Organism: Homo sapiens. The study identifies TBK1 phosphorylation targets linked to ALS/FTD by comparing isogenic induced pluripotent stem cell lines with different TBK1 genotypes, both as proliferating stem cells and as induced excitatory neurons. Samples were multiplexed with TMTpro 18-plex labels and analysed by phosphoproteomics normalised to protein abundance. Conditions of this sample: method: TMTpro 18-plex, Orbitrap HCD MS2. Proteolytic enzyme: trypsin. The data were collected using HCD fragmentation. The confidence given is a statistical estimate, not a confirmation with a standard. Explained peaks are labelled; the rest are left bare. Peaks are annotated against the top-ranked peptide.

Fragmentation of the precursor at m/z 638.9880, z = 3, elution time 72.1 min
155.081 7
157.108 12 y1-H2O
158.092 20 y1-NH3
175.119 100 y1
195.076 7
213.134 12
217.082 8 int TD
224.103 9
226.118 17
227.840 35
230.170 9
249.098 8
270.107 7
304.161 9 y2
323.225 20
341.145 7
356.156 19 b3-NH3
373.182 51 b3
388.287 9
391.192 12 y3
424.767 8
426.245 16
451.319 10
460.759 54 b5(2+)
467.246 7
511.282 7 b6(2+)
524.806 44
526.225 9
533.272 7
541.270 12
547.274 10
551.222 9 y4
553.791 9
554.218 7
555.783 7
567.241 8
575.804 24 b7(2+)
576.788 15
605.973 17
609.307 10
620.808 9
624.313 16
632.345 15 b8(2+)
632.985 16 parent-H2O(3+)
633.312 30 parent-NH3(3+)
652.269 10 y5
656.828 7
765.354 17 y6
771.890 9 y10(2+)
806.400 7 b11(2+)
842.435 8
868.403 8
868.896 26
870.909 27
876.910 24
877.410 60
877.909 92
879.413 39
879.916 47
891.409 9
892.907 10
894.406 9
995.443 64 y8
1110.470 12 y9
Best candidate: RTDK[TMTpro]DTEITC[Carbamidomethyl]SER (confidence 0.99)
Modifications: a TMTpro tag on K4 and carbamidomethylation on C10
Calculated monoisotopic mass: 1913.9437 Da
Explained intensity: 41%
Backbone bonds with an ion: 10 of 12
From protein: Epithelial cell adhesion molecule (EPCAM, P16422)
Taxon: Homo sapiens
Observed mass: 1913.942 Da
Order taken from the database: R1-D3